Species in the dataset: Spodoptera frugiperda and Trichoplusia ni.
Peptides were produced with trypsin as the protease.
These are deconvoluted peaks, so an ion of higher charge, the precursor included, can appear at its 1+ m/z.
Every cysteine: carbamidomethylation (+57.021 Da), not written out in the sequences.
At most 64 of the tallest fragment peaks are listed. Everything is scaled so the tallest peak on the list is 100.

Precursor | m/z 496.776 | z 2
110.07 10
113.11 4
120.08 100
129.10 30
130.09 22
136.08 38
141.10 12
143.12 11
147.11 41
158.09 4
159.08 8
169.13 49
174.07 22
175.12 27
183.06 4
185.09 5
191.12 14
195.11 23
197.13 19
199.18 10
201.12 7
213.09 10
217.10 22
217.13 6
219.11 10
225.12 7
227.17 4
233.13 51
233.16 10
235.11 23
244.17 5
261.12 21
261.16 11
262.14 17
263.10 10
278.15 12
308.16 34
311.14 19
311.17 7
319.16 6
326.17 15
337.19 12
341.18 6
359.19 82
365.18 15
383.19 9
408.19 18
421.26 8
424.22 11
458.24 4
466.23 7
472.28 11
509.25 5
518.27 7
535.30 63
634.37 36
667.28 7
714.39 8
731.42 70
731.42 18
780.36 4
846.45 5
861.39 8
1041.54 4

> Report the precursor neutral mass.
Evaluating 2 × (m/z − 1.00728) gives 991.537 Da.

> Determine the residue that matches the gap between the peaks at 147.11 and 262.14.
Subtraction gives 115.03, which matches the residue mass of aspartate (D) (115.03).

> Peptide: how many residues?
The peptide has 8 residues.

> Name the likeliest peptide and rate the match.
PYFIIPDK
ID confidence: very high, 98%

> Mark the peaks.
imm F 120.08
y1-18 129.10
y1-17 130.09
imm Y 136.08
y1 147.11
int(PD-28) 185.09
int(II-28) 199.18
int(PD) 213.09
int(II) 227.17
a2 233.13
int(FI-28) 233.16
b2 261.12
int(FI) 261.16
y2 262.14
int(YF) 311.14
int(IPD) 326.17
y3-18 341.18
y3 359.19
b3 408.19
int(YFI) 424.22
y4 472.28
b5 634.37
b6 731.42
b7 846.45